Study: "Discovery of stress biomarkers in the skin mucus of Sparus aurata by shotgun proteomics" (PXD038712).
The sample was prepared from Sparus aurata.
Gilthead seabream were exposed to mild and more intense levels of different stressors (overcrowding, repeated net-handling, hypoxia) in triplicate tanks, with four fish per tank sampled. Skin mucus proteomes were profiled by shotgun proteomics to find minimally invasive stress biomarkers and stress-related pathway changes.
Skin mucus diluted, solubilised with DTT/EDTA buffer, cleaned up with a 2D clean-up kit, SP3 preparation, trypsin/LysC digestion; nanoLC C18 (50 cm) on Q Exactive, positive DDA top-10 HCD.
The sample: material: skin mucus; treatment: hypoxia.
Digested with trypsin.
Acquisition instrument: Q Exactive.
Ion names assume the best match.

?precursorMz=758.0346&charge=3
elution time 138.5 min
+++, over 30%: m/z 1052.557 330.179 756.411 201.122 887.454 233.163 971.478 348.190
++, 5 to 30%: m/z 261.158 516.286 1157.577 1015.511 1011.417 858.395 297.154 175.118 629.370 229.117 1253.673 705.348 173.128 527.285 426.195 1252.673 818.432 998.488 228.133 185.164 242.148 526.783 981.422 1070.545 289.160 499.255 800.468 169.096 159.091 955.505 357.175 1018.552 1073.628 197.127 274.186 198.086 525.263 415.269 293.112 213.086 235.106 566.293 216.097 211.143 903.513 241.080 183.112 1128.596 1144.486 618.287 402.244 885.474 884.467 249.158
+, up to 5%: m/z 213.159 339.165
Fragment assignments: 887.454: y7; 233.163: a2; 348.190: int. AYL; 261.158: b2; 516.286: y4; 1015.511: y8; 175.118: y1; 629.370: y5; 998.488: y8-NH3; 981.422: b8; 289.160: y2; 499.255: y4-NH3; 357.175: int. EIN; 1128.596: y9; 1144.486: b9; 618.287: b5; 402.244: y3; 339.165: int. EIN-H2O
Proposed sequence: FINDQYEAYLQEEININR
ID confidence: very strong, 99%
Monoisotopic mass: 2271.0808 Da
Explained intensity: 30%
Backbone bonds with an ion: 11 of 17
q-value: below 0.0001
Organism: Sparus aurata
Order not fixed by the main ion series: F1-I2, N3-Q5, Y6-A8